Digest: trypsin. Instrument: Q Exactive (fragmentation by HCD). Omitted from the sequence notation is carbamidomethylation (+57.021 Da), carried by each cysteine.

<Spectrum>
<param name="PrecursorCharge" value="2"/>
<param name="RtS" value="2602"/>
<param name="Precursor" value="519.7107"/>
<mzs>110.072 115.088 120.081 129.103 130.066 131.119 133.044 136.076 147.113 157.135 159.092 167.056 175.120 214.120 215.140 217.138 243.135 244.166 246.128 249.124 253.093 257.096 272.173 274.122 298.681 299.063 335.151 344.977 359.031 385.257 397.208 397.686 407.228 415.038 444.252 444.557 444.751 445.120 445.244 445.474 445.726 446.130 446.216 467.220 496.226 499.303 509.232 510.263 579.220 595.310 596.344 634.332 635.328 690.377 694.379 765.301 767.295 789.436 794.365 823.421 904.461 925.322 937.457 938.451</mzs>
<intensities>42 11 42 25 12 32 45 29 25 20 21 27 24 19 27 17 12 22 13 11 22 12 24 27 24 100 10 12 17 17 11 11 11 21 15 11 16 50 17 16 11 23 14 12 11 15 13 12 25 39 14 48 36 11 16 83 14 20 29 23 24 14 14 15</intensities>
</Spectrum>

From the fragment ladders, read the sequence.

Precursor: m/z 519.7107; charge: 2+; neutral mass: 1037.407 Da.

y ladder, read from the C-terminal end, beginning with water plus a proton (19.018):
y1 175.120: +156.102 = R
y2 335.151: +160.031 = C(+57.02)
y4 579.220: +244.069 = maybe D + E, or M(+15.99) + P; order not shown
y5 765.301: +186.081 = W
y6 925.322: +160.021 = C(+57.02)
Subtracting the last y ion from MH+: 113.09 = L/I

These singly charged ions give only part of the sequence: LCW(244.069 Da)CR. Leu and Ile weigh the same, so both are written L.

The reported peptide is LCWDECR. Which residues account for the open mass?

244.069 = DE (calculated 244.070)
Whole peptide: calculated 1037.406 Da, measured 1037.407.

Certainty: very likely
What each peak is:
133.044  C(cam) immonium
159.092  W immonium
175.120  y1
246.128  a2
274.122  b2
335.151  y2
579.220  y4
765.301  y5
925.322  y6